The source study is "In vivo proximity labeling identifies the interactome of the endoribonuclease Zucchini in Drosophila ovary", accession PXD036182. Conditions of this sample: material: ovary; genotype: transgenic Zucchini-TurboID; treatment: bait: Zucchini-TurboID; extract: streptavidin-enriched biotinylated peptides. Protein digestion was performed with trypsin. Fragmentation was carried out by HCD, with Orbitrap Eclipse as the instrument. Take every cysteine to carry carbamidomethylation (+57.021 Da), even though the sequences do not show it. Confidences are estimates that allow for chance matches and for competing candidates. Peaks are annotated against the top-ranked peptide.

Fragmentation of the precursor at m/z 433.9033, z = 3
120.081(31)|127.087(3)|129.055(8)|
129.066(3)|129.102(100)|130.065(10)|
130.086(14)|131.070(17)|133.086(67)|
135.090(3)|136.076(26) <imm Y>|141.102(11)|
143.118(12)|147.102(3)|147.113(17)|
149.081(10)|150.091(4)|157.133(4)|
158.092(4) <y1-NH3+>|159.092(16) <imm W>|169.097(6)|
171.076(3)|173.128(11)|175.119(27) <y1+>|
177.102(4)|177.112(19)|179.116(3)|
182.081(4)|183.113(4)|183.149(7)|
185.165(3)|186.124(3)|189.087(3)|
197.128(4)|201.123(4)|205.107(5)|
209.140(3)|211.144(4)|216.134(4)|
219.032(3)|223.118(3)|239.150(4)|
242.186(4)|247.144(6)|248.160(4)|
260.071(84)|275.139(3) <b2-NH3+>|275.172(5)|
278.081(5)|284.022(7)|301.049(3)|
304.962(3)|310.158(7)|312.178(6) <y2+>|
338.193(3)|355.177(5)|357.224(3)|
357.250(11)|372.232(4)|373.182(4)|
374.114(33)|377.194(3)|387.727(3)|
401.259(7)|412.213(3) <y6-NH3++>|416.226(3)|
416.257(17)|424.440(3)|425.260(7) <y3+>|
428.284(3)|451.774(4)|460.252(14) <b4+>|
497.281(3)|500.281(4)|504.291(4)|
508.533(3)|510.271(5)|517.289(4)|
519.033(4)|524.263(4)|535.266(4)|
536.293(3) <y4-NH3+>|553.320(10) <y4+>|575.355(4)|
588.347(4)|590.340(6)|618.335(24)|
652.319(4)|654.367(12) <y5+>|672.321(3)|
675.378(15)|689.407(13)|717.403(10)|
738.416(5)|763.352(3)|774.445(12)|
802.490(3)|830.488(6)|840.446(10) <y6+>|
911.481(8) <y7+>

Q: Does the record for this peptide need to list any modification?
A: No, none.

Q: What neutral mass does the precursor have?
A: 1298.688 Da = 3 × (m/z − 1.00728).

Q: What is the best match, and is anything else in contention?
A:
1. KYPAWTQIHR, near certain, 99%

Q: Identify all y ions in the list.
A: y1, y2, y3, y4, y5, y6 and y7.